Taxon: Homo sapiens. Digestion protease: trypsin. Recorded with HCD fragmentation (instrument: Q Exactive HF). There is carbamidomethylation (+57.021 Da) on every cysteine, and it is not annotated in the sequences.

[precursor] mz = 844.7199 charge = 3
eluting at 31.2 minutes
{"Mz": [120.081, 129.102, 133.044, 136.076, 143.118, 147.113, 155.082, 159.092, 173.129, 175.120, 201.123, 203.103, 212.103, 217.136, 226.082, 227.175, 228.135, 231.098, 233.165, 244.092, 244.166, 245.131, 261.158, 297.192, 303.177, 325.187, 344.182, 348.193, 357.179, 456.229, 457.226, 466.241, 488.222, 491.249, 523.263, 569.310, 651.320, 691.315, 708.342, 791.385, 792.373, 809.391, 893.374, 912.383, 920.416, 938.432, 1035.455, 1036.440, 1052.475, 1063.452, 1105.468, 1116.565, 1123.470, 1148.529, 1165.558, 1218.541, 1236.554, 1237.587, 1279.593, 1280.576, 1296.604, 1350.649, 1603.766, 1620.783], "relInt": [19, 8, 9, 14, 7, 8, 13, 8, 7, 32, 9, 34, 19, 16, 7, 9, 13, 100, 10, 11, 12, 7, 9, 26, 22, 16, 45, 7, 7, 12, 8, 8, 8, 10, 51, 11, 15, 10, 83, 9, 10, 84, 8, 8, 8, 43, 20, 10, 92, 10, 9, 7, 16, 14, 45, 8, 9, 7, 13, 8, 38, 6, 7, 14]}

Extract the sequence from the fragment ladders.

The precursor at m/z 844.7199, charge 3+, has a neutral mass of 2531.138 Da.

The y ladder begins at 19.018 (water plus a proton) and is read from the C-terminus:
y1 175.120: +156.102 = R
y2 303.177: +128.057 = Q
y3 466.241: +163.064 = Y
y4 523.263: +57.022 = G
y5 651.320: +128.057 = Q
y6 708.342: +57.022 = G
y7 809.391: +101.049 = T
y8 938.432: +129.041 = E
y9 1052.475: +114.043 = N
y10 1165.558: +113.083 = L/I
y11 1296.604: +131.046 = M
y 1620.783: +324.179 = residues not identified by this step
MH+ - last y ion: 911.36 = residues not identified by this step

b series, reading in from the N-terminus, initial value a proton (1.007):
b2 231.098: +230.091 = a gap consistent with E + T, or M + V
b3 344.182: +113.084 = L/I
b4 491.249: +147.067 = F
b 912.383: +421.134 = residues not identified by this step
b 1123.470: +211.087 = a gap consistent with N + P
b 1236.554: +113.084 = L/I

Reading, N- to C-terminus: (230.091 Da)LF(421.134 Da)(211.087 Da)LMLNETGQGYQR (unresolved stretches are given as masses). L is written for L/I.

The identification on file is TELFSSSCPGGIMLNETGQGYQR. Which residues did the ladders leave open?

TE accounts for the 230.091 gap (calc. 230.090).
SSSC[Carbamidomethyl] accounts for the 421.134 gap (calc. 421.127).
PGG accounts for the 211.087 gap (calc. 211.096).
Calculated mass 2531.142 Da; observed 2531.138 Da.

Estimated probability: 0.99
Peak assignments:
120.081	imm F
133.044	imm C(cam)
136.076	imm Y
155.082	int(PG)
175.120	y1
203.103	a2
212.103	int(PGG)
217.136	int(IM-CO)
226.082	int(NE-H2O)
228.135	int(LN)
231.098	b2
233.165	int(LF-CO)
244.092	int(NE)
245.131	int(IM)
261.158	int(LF)
303.177	y2
325.187	int(PGGI)
344.182	b3
348.193	int(LFS)
357.179	int(LNE)
456.229	int(PGGIM)
466.241	y3
491.249	b4
523.263	y4
569.310	int(PGGIML)
651.320	y5
691.315	y6-NH3
708.342	y6
791.385	y7-H2O
809.391	y7
912.383	b8
920.416	y8-H2O
938.432	y8
1035.455	y9-NH3
1052.475	y9
1105.468	b11-H2O
1123.470	b11
1148.529	y10-NH3
1165.558	y10
1218.541	b12-H2O
1236.554	b12
1296.604	y11
1603.766	y15-NH3
1620.783	y15